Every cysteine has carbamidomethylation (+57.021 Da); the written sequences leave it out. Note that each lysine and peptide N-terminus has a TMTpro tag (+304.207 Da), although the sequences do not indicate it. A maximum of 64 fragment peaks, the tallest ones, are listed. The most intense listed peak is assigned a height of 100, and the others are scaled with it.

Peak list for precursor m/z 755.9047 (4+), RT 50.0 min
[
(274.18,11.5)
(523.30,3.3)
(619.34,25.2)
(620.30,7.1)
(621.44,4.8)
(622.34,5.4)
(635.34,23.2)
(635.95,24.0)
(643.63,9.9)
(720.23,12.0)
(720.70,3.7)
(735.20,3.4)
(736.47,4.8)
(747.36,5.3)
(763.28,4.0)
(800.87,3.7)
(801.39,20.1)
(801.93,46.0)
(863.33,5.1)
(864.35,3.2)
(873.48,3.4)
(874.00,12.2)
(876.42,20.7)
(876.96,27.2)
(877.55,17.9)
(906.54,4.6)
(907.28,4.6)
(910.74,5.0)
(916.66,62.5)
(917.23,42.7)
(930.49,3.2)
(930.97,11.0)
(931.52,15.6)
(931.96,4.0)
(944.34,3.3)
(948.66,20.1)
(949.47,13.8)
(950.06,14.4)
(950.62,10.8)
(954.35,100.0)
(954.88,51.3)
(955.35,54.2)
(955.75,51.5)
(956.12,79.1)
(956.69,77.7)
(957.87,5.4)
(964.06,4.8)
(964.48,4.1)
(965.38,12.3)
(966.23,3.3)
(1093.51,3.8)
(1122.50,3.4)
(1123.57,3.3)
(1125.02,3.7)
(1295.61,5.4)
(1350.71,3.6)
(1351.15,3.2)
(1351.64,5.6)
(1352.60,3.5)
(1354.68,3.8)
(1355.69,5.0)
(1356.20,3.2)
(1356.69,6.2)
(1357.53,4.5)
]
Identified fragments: 916.66 b16(3+); 955.75 b9-H2O(2+); 801.93 b13(3+); 619.34 y5; 635.34 b6(2+); 876.42 y12(2+); 720.23 b11(3+); 274.18 y2; 643.63 b9(3+); 620.30 y5 isotope; 622.34 b3; 863.33 y7; 736.47 b4; 964.48 b9(2+); 1093.51 y9; 523.30 b2; 864.35 y7 isotope
Likeliest peptide: SMVNTKPEKTEEDSEEVR
Confidence: 99%
Modified residues: only the fixed ones; Molecular formula: C109[13C]21H217N27[15N]6O45S; Cleavages seen: 8 of 17; Protein match: Hsp90 co-chaperone Cdc37 (CDC37, Q16543)

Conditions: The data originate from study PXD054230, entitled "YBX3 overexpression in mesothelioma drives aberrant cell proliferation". Species: Homo sapiens. The study examines changes in RNA-binding proteins in malignant pleural mesothelioma using orthogonal organic phase separation (OOPS). Interfaces (RNA-bound proteins) and inputs (total proteome) of three patient-derived mesothelioma cell lines and healthy primary control cells grown under standard conditions were TMT-multiplexed and analysed, with each deposited result covering all cell lines. Enzyme used for proteolysis: trypsin. Recorded with CID fragmentation (instrument: Orbitrap Fusion Lumos). The fragment scans are low resolution (about ±0.5 m/z).